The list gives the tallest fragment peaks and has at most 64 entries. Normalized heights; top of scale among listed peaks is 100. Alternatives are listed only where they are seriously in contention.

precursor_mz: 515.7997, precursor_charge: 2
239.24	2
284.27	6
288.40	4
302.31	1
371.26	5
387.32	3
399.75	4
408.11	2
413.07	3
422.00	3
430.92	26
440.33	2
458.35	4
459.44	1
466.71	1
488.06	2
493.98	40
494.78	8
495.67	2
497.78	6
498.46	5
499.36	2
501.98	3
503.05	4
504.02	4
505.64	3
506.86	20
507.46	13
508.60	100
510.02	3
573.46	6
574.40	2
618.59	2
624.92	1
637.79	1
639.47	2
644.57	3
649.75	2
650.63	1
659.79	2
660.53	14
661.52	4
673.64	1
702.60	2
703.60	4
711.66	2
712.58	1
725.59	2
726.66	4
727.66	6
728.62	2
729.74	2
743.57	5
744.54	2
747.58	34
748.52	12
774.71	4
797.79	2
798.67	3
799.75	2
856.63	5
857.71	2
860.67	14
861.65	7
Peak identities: b3 (284.27), y2 (288.40), y8²⁺ (430.92), p-H2O²⁺ (506.86), b7 (644.57), y6 (660.53), y6+i (661.52), b8 (743.57), b8+i (744.54), y7 (747.58), y7+i (748.52), b9 (856.63), b9+i (857.71), y8 (860.67), y8+i (861.65)
Sequence: GLLSSDAVLR
Confidence: 99%
Could also be: nothing close
PTMs: none
Matched intensity: 36%
Bond coverage: 6 of 9
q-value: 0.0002
Precursor neutral mass: 1029.585 Da
Stretches of unproven order: G1-L2, S5-A7

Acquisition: The biological material was derived from Selaginella moellendorffii. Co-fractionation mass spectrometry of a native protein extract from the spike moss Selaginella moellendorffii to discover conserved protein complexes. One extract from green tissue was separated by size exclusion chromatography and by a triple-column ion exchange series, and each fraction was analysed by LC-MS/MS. Protease used: trypsin. Note that the instrument was Orbitrap Fusion Lumos. Fragment tolerance: 0.5 m/z.